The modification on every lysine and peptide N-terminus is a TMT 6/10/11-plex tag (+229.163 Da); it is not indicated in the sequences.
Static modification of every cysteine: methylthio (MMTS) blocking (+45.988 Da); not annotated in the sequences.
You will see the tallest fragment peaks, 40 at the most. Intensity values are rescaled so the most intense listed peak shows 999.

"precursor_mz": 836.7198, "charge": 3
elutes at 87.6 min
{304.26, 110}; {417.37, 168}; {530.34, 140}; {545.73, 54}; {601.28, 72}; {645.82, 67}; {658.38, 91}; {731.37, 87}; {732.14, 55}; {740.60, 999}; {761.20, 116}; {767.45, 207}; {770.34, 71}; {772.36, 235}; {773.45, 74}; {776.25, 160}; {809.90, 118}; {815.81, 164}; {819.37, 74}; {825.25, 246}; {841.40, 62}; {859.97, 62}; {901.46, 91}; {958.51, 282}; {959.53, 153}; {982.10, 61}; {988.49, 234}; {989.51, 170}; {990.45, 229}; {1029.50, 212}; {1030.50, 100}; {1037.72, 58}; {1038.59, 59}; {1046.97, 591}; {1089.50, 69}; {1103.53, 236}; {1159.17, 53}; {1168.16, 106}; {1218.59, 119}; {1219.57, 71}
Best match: LCYDAFTENM(+15.99)AGENQLLER
Confidence in the match: very high
Molecular formula: C103[13C]4H167N26[15N]O36S3
Calculated monoisotopic mass: 2507.1334 Da
Precursor mass error: +1.7 ppm
Bond coverage: 13 of 18
Taxon: Homo sapiens
Precursor neutral mass: 2507.138 Da
Stretches of unproven order: L1-D4, N9-M10, E18-R19
Matched peaks: 740.60 b10^2; 958.51 y8; 772.36 y6; 988.49 b6; 1029.50 y9; 989.51 b6 M+1; 417.37 y3; 776.25 b11^2; 959.53 y8 M+1; 530.34 y4; 1218.59 b8; 761.20 y13^2; 304.26 y2; 1030.50 y9 M+1; 901.46 y7; 658.38 y5; 731.37 b10-18^2; 773.45 y6 M+1; 770.34 b4; 1219.57 b8 M+1; 1089.50 b7; 645.82 y11^2; 859.97 b13-18^2; 841.40 b5

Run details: The sample is from Homo sapiens. Protease used: trypsin. Instrument = Orbitrap Fusion Lumos; fragmentation = CID. Fragments were measured at unit resolution, so match them within 0.5 m/z.